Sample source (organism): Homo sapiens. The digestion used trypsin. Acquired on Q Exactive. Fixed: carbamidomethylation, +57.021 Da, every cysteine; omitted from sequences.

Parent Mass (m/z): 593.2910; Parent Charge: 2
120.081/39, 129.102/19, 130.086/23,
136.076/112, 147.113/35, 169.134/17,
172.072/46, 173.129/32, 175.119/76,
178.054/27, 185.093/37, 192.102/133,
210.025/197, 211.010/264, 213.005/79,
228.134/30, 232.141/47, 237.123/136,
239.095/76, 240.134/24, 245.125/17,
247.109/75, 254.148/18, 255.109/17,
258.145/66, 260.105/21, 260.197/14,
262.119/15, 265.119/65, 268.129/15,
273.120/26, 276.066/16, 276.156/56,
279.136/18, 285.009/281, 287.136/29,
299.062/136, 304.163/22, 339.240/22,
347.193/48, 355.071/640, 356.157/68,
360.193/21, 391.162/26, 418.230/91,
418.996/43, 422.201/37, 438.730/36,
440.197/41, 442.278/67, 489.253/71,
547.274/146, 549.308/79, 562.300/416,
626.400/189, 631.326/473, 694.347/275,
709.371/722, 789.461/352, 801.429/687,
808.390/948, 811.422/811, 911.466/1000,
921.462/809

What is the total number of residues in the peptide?
The peptide has 10 residues.

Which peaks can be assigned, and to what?
808.390 y7, 921.462 y8, 694.347 y6, 547.274 y5, 237.123 a2, 136.076 Y immonium, 418.230 y4, 247.109 b2-H2O, 258.145 y2-H2O, 265.119 b2, 276.156 y2, 347.193 y3, 120.081 F immonium, 147.113 y1, 391.162 internal NFE, 130.086 y1-NH3, 360.193 b3-H2O, 129.102 y1-H2O

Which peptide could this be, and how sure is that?
  YTLNFEAAQ(deam)K, probability 0.99

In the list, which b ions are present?
b2.

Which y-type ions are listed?
y1, y2, y3, y4, y5, y6, y7 and y8.